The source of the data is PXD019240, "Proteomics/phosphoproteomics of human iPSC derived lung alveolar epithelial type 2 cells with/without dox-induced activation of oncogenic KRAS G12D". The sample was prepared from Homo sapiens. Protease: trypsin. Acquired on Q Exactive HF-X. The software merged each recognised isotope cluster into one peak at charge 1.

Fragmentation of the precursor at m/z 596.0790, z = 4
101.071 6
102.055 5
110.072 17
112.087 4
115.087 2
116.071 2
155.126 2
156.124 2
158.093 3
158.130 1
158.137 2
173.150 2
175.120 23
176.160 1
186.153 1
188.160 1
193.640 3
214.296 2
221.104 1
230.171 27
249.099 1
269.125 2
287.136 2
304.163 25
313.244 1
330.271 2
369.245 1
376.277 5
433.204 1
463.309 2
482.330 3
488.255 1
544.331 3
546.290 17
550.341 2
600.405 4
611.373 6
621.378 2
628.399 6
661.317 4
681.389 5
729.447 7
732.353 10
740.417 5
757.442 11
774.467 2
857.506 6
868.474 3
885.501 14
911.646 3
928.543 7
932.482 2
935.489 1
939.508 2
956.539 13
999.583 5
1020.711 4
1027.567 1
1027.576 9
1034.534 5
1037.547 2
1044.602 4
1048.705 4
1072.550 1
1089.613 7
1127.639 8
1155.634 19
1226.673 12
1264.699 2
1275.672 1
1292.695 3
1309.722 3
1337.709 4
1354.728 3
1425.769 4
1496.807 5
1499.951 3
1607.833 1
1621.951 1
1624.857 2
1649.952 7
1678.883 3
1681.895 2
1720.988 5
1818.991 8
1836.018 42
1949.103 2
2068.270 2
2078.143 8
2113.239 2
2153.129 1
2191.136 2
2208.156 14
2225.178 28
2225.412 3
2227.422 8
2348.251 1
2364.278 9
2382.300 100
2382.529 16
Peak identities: {"101.07": "imm. Q", "102.06": "imm. E", "110.07": "imm. H", "112.09": "imm. R-NH3", "158.09": "y1-NH3", "175.12": "y1", "193.64": "b1++", "230.17": "intact tag", "287.14": "y2-NH3", "304.16": "y2", "433.20": "y3", "482.33": "b2-NH3", "544.33": "internal-K[TMT6plex]AD", "546.29": "y4", "600.41": "a3", "611.37": "b3-NH3", "628.40": "b3", "661.32": "y5", "681.39": "internal-HK[TMT6plex]AD", "729.45": "a4", "732.35": "y6", "740.42": "b4-NH3", "757.44": "b4", "857.51": "a5", "868.47": "b5-NH3", "885.50": "b5", "928.54": "a6", "939.51": "b6-NH3", "956.54": "b6", "999.58": "a7", "1027.58": "b7", "1089.61": "y7", "1127.64": "a8", "1155.63": "b8", "1226.67": "y8", "1264.70": "a9", "1275.67": "b9-NH3", "1292.70": "b9", "1337.71": "y9-NH3", "1354.73": "y9", "1425.77": "y10", "1496.81": "y11", "1607.83": "y12-NH3", "1621.95": "a10", "1624.86": "y12", "1649.95": "b10", "1720.99": "b11", "1818.99": "b12-NH3", "1836.02": "b12", "1949.10": "b13", "2078.14": "b14"}
Putative peptide: [TMT6plex]-RLEEQAAQHK[TMT6plex]ADIEER, almost certain
Modified residues: a TMT 6/10/11-plex tag on the N-terminus and a TMT 6/10/11-plex tag on K10
Chemical formula: C95[13C]8H171N29[15N]2O33
Precursor mass error: +0.2 ppm
Intensity explained: 60%
Cleavages seen: 14 of 15
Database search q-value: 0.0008
Protein: Plectin (PLEC, Q15149)
Location: 2016-2031
Taxon: Homo sapiens
Observed mass: 2380.287 Da